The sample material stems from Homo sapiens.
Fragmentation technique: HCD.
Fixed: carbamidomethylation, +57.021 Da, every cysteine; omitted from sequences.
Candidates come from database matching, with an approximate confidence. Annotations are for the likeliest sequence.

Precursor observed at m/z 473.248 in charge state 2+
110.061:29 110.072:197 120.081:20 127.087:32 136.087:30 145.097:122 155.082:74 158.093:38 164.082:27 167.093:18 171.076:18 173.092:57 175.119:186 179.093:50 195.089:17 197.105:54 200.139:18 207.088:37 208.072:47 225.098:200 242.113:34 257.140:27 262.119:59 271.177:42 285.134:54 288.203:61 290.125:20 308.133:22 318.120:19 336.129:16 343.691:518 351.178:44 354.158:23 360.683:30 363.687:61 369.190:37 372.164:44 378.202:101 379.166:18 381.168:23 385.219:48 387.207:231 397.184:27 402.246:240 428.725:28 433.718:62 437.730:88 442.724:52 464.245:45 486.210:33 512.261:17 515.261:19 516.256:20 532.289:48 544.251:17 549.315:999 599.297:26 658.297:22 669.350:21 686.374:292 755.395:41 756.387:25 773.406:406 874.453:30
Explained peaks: 110.072 [Imm-H] | 120.081 [Imm-F] | 145.097 [a2] | 155.082 [b2-H2O] | 158.093 [y1-NH3] | 173.092 [b2] | 175.119 [y1] | 197.105 [int SH-CO] | 207.088 [int SH-H2O] | 225.098 [int SH] | 242.113 [b3-H2O] | 257.140 [int HF-CO] | 262.119 [int FN] | 271.177 [y2-NH3] | 285.134 [int HF] | 288.203 [y2] | 343.691 [y5++] | 354.158 [int SHF-H2O] | 369.190 [a4] | 372.164 [int SHF] | 378.202 [y6-H2O++] | 385.219 [y3-NH3] | 387.207 [y6++] | 397.184 [b4] | 402.246 [y3] | 428.725 [y7-H2O++] | 437.730 [y7++] | 464.245 [p-H2O++] | 486.210 [int SHFN] | 512.261 [int HFNI] | 516.256 [a5] | 532.289 [y4-NH3] | 544.251 [b5] | 549.315 [y4] | 658.297 [b6] | 669.350 [y5-NH3] | 686.374 [y5] | 755.395 [y6-H2O] | 756.387 [y6-NH3] | 773.406 [y6] | 874.453 [y7]
Suggested sequence: ATSHFNIR
Conf.: 0.99
Calculated monoisotopic mass: 944.4828 Da | Bonds covered: 7 of 7 | Source protein: N-acetylgalactosamine kinase (GALK2, Q01415) | Position in protein: 236-243 | Measured neutral mass: 944.481 Da